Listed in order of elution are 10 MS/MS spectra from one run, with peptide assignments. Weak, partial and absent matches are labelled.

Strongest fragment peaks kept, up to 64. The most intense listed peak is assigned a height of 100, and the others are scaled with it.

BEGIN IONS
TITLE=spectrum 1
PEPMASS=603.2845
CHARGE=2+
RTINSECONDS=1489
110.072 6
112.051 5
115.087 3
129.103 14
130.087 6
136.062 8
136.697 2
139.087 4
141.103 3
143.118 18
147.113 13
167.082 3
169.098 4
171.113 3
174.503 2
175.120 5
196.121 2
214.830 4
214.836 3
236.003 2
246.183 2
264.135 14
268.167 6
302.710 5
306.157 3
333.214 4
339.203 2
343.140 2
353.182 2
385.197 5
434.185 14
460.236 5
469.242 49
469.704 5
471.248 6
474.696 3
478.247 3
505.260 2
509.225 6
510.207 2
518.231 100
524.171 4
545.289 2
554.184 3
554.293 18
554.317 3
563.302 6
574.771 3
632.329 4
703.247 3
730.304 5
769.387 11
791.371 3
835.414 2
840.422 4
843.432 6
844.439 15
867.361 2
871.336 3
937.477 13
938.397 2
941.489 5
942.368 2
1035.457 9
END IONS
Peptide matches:
1. GLPAHS(ph)TESVK	strong, 90%
2. GLPAHST(ph)ESVK	very weak, 10%
The fragments leave the site open.
Precursor error: +4.6 ppm
Taxon: Homo sapiens
Fragment matches for the first candidate: 110.07: imm H | 129.10: y1-H2O+ | 130.09: y1-NH3+ | 141.10: int(PA-CO) | 143.12: a2+ | 147.11: y1+ | 169.10: int(PA) | 171.11: b2+ | 246.18: y2+ | 268.17: b3+ | 306.16: int(PAH) | 333.21: y3+ | 339.20: b4+ | 385.20: y7-H3PO4++ | 434.19: y7++ | 469.24: y9-H3PO4++ | 469.70: y8++ | 509.23: y9-H2O++ | 518.23: y9++ | 545.29: b6-H3PO4+ | 554.29: p-H3PO4++ | 563.30: y5+ | 574.77: y10++ | 632.33: y6-H3PO4+ | 703.25: int(PAHS(ph)TE) | 730.30: y6+ | 769.39: y7-H3PO4+ | 840.42: y8-H3PO4+ | 867.36: y7+ | 937.48: y9-H3PO4+ | 938.40: y8+ | 942.37: b9-H2O+ | 1035.46: y9+

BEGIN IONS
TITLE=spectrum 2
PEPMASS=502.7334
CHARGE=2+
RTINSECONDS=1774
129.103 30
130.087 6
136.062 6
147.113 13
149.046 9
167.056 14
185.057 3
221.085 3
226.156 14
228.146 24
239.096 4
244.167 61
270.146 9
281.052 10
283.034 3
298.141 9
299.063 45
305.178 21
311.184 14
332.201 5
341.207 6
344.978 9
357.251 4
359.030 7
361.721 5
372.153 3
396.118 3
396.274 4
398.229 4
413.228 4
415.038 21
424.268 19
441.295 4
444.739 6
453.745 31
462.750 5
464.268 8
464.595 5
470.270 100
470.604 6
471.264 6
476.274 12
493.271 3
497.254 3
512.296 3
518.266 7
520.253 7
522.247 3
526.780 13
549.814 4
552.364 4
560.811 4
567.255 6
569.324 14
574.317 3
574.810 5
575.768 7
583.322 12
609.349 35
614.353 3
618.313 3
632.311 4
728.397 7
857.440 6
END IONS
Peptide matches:
1. S(ph)DLPVHTR	very strong, 98%
Precursor error: +3.4 ppm
Taxon: Homo sapiens
Fragment matches: 185.06: b2-H3PO4+ | 283.03: b2+ | 298.14: b3-H3PO4+ | 305.18: y5++ | 361.72: y6++ | 396.12: b3+ | 413.23: y3+ | 453.75: p-H3PO4++ | 512.30: y4+ | 609.35: y5+

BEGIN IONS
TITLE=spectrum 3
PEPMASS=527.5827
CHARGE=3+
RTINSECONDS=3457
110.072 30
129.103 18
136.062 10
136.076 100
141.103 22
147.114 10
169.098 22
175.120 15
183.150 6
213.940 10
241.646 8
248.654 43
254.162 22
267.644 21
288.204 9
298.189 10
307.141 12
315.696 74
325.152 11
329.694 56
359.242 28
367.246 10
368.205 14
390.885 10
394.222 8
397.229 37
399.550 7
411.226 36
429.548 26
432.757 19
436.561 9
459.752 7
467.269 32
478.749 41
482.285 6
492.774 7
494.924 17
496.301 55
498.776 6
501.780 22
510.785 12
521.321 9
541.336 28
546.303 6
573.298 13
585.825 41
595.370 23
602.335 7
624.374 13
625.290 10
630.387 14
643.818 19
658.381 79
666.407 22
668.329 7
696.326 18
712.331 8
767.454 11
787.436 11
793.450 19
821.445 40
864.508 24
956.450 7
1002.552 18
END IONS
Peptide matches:
1. RPNPC(cam)AYT(ph)PPSLK	very strong, 98%
Precursor error: +2.8 ppm
Taxon: Homo sapiens
Fragment matches: 129.10: y1-H2O+ | 136.08: imm Y | 147.11: y1+ | 254.16: b2+ | 368.21: b3+ | 394.22: y7-H3PO4++ | 494.92: p-H3PO4+++ | 541.34: y5+ | 624.37: y6-H3PO4+ | 625.29: b5+ | 668.33: a6+ | 696.33: b6+ | 787.44: y7-H3PO4+ | 956.45: y8+

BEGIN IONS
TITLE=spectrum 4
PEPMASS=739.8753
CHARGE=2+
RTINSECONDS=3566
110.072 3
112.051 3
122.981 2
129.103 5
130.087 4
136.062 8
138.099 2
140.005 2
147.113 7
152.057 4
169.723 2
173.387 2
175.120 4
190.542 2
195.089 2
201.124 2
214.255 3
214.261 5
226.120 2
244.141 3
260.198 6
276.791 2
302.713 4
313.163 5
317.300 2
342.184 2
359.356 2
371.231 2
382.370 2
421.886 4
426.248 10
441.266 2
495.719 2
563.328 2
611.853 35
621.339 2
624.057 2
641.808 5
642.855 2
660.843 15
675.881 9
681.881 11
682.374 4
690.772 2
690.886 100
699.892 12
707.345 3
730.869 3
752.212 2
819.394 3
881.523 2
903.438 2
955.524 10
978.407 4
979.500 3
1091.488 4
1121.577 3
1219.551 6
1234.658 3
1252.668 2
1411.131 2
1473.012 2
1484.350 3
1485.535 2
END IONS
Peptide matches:
1. RSS(ph)LPNGEGLQLK	very strong, 98%
Precursor error: +4.8 ppm
Taxon: Homo sapiens
Fragment matches: 129.10: y1-H2O+ | 130.09: y1-NH3+ | 147.11: y1+ | 244.14: b2+ | 260.20: y2+ | 313.16: b3-H3PO4+ | 371.23: y3-NH3+ | 426.25: b4-H3PO4+ | 690.89: p-H3PO4++ | 730.87: p-H2O++ | 955.52: y9+ | 978.41: b9+ | 1091.49: b10+ | 1121.58: b11-H3PO4+ | 1219.55: b11+ | 1234.66: b12-H3PO4+

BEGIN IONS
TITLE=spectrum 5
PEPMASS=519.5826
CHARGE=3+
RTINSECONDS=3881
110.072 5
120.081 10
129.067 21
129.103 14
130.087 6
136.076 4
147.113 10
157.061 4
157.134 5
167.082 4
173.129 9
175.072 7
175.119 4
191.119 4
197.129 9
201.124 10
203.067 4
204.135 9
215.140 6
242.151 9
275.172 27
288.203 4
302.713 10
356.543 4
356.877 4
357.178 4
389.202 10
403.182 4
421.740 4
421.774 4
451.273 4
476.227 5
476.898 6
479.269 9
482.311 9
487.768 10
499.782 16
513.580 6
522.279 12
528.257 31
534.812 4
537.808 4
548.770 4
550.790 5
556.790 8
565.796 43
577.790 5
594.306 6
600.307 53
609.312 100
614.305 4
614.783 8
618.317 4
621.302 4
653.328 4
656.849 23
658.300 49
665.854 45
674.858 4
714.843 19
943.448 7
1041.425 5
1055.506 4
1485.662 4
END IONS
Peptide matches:
1. GALSSS(ph)LRDLSDAGK	moderate, 70%
2. GALSSSLRDLS(ph)DAGK	very weak, 25%
The fragments leave the site open.
Taxon: Homo sapiens
Fragment matches for the first candidate: 129.07: b2+ | 129.10: y1-H2O+ | 130.09: y1-NH3+ | 147.11: y1+ | 157.06: int(SS-H2O) | 173.13: int(LS-CO) | 175.07: int(SS) | 201.12: int(LS) | 203.07: int(SD) | 204.14: y2+ | 242.15: b3+ | 275.17: y3+ | 476.90: y13+++ | 487.77: y9++ | 513.58: p-H2O+++ | 522.28: y10-H3PO4++ | 565.80: y11-H3PO4++ | 609.31: y12-H3PO4++ | 614.78: y11++ | 658.30: y12++ | 665.85: y13-H3PO4++ | 714.84: y13++

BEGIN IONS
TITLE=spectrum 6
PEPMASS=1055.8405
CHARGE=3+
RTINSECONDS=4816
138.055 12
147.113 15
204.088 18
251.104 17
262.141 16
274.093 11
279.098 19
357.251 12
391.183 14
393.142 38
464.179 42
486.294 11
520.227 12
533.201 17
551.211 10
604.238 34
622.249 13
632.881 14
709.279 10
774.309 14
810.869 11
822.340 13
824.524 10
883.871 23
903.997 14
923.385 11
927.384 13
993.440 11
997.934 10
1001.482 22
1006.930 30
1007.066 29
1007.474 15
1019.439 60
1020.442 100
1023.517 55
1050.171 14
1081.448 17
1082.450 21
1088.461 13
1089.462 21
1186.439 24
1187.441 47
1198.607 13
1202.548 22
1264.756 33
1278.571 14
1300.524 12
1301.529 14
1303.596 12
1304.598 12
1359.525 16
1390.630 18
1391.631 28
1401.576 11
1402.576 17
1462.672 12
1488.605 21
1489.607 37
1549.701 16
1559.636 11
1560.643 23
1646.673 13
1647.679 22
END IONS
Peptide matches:
1. VTNHEDGS(ph)PVNEPNETTPLTEPEKLPLK	moderate, 75%
2. VT(ph)NHEDGSPVNEPNETTPLTEPEKLPLK	very weak, 10%
The fragments leave the site open.
Taxon: Homo sapiens
Fragment matches for the first candidate: 147.11: y1+ | 357.25: y3+ | 632.88: y11++ | 822.34: b8-H3PO4+ | 824.52: y7+ | 904.00: y16++ | 1007.47: b19-H3PO4++ | 1050.17: p-NH3+++ | 1264.76: y11+ | 1359.53: b12+

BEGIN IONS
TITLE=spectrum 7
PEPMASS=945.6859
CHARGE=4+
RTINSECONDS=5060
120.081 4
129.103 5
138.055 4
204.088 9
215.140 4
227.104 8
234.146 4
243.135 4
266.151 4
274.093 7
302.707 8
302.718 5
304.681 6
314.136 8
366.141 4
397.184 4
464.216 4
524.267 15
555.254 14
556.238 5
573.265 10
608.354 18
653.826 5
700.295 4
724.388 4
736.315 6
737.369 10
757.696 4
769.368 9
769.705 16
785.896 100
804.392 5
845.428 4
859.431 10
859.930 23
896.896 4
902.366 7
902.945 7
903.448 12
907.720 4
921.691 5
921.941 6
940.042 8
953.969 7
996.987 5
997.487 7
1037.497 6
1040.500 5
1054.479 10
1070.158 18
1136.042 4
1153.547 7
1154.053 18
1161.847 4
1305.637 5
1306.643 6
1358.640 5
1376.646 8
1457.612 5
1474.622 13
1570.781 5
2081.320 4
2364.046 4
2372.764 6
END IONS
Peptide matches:
1. AGQGTSAPPEASPT(ph)AAPESSTSFPPAPTSGMSHPPPAAR	weak, 50%
2. AGQGTSAPPEAS(ph)PTAAPESSTSFPPAPTSGMSHPPPAAR	weak, 40%
The fragments leave the site open.
Taxon: Homo sapiens
Fragment matches for the first candidate: 120.08: imm F | 227.10: int(PE) | 266.15: int(APP) | 304.68: y6++ | 314.14: int(PES) | 397.18: b5-H2O+ | 524.27: y16+++ | 555.25: b7-H2O+ | 556.24: b7-NH3+ | 573.27: b7+ | 608.35: y6+ | 737.37: y15++ | 769.37: y23+++ | 769.71: y23+++ 13C | 785.90: y16++ | 859.43: y17++ | 902.95: y18++ | 903.45: y18++ 13C | 996.99: y20++ | 997.49: y20++ 13C | 1040.50: y21++ | 1054.48: b12+ | 1153.55: y23++ | 1154.05: y23++ 13C | 1305.64: y13+ | 1306.64: y13+ 13C | 1376.65: b16-H3PO4+ | 1474.62: b16+ | 1570.78: y16+

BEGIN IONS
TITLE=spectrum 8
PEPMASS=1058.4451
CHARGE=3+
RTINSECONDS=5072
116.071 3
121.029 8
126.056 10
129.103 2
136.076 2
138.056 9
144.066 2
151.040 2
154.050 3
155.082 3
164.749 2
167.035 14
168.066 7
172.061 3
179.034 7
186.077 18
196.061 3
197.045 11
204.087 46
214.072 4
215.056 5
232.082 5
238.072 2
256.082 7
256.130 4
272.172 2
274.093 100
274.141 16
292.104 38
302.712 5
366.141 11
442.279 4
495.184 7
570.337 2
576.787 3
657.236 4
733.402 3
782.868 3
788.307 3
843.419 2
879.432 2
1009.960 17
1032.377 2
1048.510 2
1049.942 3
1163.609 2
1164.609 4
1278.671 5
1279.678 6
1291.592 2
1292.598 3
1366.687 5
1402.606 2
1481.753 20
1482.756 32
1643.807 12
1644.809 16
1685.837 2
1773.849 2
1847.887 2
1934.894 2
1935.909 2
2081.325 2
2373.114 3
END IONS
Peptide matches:
1. DGGSEDQVEDPALS(ph)EPGEEPQRPSPSEPGT	weak, 55%
Fragment matches: 256.13: y3-H2O+ | 274.14: y3+ | 576.79: y11++ | 782.87: y15++ | 788.31: b8+ | 1032.38: b10+

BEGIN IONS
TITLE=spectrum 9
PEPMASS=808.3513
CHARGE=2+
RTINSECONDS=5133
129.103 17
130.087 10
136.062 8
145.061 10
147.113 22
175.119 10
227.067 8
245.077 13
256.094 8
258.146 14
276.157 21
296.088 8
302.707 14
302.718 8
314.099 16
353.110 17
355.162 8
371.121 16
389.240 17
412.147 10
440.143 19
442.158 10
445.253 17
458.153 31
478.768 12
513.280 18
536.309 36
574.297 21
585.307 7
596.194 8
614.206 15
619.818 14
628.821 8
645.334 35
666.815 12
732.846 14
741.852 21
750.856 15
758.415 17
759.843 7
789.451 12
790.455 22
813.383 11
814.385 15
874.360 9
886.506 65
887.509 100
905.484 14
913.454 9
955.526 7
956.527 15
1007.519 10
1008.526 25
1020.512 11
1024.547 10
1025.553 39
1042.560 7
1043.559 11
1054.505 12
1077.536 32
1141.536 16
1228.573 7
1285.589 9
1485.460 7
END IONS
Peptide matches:
1. EDSGSSS(ph)PPGVFLEK	strong, 85%
2. EDSGSS(ph)SPPGVFLEK	very weak, 5%
The fragments leave the site open.
Precursor error: +4.1 ppm
Taxon: Homo sapiens
Fragment matches for the first candidate: 129.10: y1-H2O+ | 130.09: y1-NH3+ | 147.11: y1+ | 227.07: b2-H2O+ | 245.08: b2+ | 258.15: y2-H2O+ | 276.16: y2+ | 314.10: b3-H2O+ | 371.12: b4-H2O+ | 389.24: y3+ | 458.15: b5-H2O+ | 536.31: y4+ | 789.45: y7+ | 886.51: y8+ | 955.53: y9-H3PO4+ | 1042.56: y10-H3PO4+

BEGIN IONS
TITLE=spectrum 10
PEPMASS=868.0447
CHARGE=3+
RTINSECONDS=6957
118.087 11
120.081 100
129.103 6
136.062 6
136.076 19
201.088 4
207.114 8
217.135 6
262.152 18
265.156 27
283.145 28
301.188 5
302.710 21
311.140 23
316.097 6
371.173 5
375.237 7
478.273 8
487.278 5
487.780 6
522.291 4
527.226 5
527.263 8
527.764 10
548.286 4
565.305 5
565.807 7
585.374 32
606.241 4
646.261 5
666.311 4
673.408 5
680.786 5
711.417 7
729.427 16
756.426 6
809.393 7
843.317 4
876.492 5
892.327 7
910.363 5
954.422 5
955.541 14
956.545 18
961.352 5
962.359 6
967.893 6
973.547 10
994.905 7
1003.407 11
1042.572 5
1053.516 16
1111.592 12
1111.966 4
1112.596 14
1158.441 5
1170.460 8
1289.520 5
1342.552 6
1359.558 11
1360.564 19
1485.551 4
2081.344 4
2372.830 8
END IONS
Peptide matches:
1. YFSGGESDTGSSAESSPFGS(ph)PLLSR	moderate, 75%
2. YFSGGESDTGSSAESS(ph)PFGSPLLSR	very weak, 10%
The fragments leave the site open.
Taxon: Homo sapiens
Fragment matches for the first candidate: 120.08: imm F | 136.08: imm Y | 201.09: int(AE) | 262.15: y2+ | 283.15: a2+ | 311.14: b2+ | 375.24: y3+ | 478.27: y9-H3PO4++ | 527.26: y9++ | 527.76: y9++ 13C | 565.31: y11-H3PO4++ | 565.81: y11-H3PO4++ 13C | 585.37: y5+ | 711.42: y7-H3PO4+ | 809.39: y7+ | 843.32: b8+ | 955.54: y9-H3PO4+ | 1042.57: y10-H3PO4+ | 1053.52: y9+

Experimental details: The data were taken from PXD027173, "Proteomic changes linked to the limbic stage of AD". organism=Homo sapiens. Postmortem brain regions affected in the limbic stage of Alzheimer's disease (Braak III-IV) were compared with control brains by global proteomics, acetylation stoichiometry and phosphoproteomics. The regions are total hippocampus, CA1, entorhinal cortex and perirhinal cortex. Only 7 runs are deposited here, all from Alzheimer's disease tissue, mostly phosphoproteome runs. The sample: material: brain tissue, perirhinal cortex; clinical group: Alzheimer's disease (Braak stage III-IV); extract: Fe(III)-IMAC phosphopeptide enrichment. Peptides were generated by digestion with trypsin. Mass spectrometer Q Exactive HF, fragmentation HCD.